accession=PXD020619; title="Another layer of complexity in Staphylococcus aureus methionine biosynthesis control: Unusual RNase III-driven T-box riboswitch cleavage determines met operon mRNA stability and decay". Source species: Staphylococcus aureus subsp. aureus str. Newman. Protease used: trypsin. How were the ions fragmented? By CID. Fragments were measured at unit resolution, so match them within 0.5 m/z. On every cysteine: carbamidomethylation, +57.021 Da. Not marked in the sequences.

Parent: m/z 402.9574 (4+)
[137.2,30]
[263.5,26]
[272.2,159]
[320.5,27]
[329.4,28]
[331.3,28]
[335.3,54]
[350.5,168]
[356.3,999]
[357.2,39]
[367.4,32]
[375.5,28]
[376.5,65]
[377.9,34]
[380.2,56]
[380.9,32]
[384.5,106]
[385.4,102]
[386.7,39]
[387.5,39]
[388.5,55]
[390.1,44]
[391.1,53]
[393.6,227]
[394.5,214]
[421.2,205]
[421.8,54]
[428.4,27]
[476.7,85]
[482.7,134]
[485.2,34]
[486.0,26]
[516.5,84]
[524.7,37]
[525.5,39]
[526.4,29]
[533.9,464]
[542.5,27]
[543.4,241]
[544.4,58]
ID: YK(+8.01)QDPQSYK(+8.01)DNAK(+8.01)
Conf.: almost certain, 99%
Modifications: a heavy SILAC label on K2, a heavy SILAC label on K9 and a heavy SILAC label on K13 | Elemental formula: C51[13C]18H105N13[15N]6O24 | Calculated monoisotopic mass: 1607.8006 Da | Intensity explained: 57% | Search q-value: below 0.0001 | Residues whose order the peaks leave open: K2-D4, P5-Q6, Y8-K13
Interpreted peaks: 377.9 (y6++), 421.2 (y7++), 533.9 (y9++), 356.3 (y9+++), 482.7 (y12+++), 543.4 (b4), 384.5 (b6++), 272.2 (b4++ or a2), 544.4 (b4 isotope)